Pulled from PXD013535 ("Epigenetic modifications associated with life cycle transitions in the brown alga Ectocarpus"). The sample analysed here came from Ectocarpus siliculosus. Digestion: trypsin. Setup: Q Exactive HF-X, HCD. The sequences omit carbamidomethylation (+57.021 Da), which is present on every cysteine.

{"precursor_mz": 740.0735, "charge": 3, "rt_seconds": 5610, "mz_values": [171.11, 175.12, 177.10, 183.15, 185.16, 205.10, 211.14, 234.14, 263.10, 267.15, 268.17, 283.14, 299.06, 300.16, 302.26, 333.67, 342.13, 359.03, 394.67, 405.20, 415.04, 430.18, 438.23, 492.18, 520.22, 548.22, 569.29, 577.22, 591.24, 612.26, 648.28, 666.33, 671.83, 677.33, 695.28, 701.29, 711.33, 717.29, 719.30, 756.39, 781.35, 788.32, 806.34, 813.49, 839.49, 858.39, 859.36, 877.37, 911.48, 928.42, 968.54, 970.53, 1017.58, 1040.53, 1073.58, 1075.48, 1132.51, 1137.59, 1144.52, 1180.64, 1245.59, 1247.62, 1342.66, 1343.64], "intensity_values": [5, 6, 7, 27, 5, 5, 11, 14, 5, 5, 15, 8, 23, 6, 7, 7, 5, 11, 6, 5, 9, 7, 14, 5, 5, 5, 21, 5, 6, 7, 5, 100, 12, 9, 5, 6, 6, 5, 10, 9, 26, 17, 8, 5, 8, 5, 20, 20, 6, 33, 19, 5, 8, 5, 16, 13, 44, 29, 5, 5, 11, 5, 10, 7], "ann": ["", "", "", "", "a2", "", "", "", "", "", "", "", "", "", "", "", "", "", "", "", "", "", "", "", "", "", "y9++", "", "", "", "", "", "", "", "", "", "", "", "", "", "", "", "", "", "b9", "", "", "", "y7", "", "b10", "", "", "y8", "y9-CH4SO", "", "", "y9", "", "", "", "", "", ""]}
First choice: VLKAN[Deamidated]GLAAEIPEDLYM[Oxidation]LIK, likely
Observed mass: 2217.199 Da